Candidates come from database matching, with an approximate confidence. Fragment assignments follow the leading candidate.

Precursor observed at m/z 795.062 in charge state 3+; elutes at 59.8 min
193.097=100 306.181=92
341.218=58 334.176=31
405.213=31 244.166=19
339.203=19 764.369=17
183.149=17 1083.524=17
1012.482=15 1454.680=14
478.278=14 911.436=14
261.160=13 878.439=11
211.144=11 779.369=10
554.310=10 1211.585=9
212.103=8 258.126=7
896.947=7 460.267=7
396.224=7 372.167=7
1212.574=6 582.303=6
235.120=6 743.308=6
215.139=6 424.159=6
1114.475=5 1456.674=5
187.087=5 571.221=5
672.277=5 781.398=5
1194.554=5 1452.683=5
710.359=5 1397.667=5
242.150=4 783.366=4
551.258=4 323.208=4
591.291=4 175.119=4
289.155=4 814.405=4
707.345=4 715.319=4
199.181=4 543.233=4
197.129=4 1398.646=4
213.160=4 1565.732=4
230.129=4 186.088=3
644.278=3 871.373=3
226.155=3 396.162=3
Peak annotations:
244.17,y2 +PK
341.22,y3 +P
478.28,y4 +H
707.35,y7 +GGD
764.37,y8 +G
911.44,y9 +F
1012.48,y10 +T
1083.52,y11 +A
1211.59,y12 +Q
1397.67,y13 +W
1454.68,y14 +G
896.95,y17++ +PLQ
334.18,b2 +(cam)-YI
405.21,b3 +A
591.29,b4 +W
226.16,y2-H2O
323.21,y3-H2O
460.27,y4-H2O
1194.55,y12-NH3
783.37,y15-NH3++
193.10,a1
306.18,a2
183.15,internal PL-CO
186.09,internal QG
211.14,internal PL
230.13,internal AW-CO
235.12,internal HP
242.15,internal LQ
258.13,internal AW
339.20,internal PLQ
372.17,internal QGW
396.22,internal PLQG
582.30,internal PLQGW
710.36,internal PLQGWQ
Possible identities:
- (cam)-YIAWPLQGWQATFGGGDHPPK, probability 0.70
Measured neutral mass: 2382.164 Da

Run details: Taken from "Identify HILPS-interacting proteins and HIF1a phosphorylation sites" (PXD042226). Sample from Homo sapiens. Sample conditions: material: in vitro kinase reaction (recombinant GST-HIF1a); treatment: kinase: PLK1 T210D (active). Enzyme used for proteolysis: trypsin. Fragmentation was carried out by HCD, with Q Exactive as the instrument.